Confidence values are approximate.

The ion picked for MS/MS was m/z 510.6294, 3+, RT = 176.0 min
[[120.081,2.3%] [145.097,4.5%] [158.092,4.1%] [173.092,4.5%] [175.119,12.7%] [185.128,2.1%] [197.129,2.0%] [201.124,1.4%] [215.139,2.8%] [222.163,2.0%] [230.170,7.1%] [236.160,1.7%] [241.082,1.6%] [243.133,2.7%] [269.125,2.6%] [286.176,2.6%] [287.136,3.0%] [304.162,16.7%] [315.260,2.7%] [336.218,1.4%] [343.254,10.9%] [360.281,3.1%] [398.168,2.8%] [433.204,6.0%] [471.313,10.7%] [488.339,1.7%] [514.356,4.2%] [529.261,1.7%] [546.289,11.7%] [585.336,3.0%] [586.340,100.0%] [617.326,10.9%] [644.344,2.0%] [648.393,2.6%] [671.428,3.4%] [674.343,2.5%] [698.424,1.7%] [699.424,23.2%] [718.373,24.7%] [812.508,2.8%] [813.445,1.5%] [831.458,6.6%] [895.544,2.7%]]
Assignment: [+229.1629]-LQDIITALEER
ID confidence: 0.99
Calculated monoisotopic mass: 1528.8664 Da; Mass error: +0.0 ppm; Explained intensity: 89%; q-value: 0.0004; Protein match: Inositol 1,4,5-trisphosphate-gated calcium channel ITPR3 (ITPR3, Q14573); Residues whose order the peaks leave open: none
What each peak is:
[[120.081,2.3%](?) [145.097,4.5%](internal TA-CO) [158.092,4.1%](y1-NH3) [173.092,4.5%](internal TA) [175.119,12.7%](y1) [185.128,2.1%](internal AL) [197.129,2.0%](internal IT-H2O) [201.124,1.4%](?) [215.139,2.8%](internal IT) [222.163,2.0%](?) [230.170,7.1%](cleaved tag) [236.160,1.7%](?) [241.082,1.6%](?) [243.133,2.7%](internal LE) [269.125,2.6%](?) [286.176,2.6%](internal ITA) [287.136,3.0%](y2-NH3) [304.162,16.7%](y2) [315.260,2.7%](a1) [336.218,1.4%](?) [343.254,10.9%](b1) [360.281,3.1%](?) [398.168,2.8%](?) [433.204,6.0%](y3) [471.313,10.7%](b2) [488.339,1.7%](?) [514.356,4.2%](?) [529.261,1.7%](y4-NH3) [546.289,11.7%](y4) [585.336,3.0%](?) [586.340,100.0%](b3) [617.326,10.9%](y5) [644.344,2.0%](?) [648.393,2.6%](?) [671.428,3.4%](a4) [674.343,2.5%](?) [698.424,1.7%](?) [699.424,23.2%](b4) [718.373,24.7%](y6) [812.508,2.8%](b5) [813.445,1.5%](y7-H2O) [831.458,6.6%](y7) [895.544,2.7%](b6-H2O)]

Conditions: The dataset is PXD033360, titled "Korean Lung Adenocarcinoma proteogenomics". The sample was prepared from Homo sapiens. Conditions of this sample: material: lung tissue; clinical group: never-smoker lung adenocarcinoma without EGFR or ALK alteration; extract: tryptic peptides, high-pH reversed-phase fraction, global proteome; fraction: 2. Protease for the digest: trypsin. MS instrument: Q Exactive | fragmentation: HCD.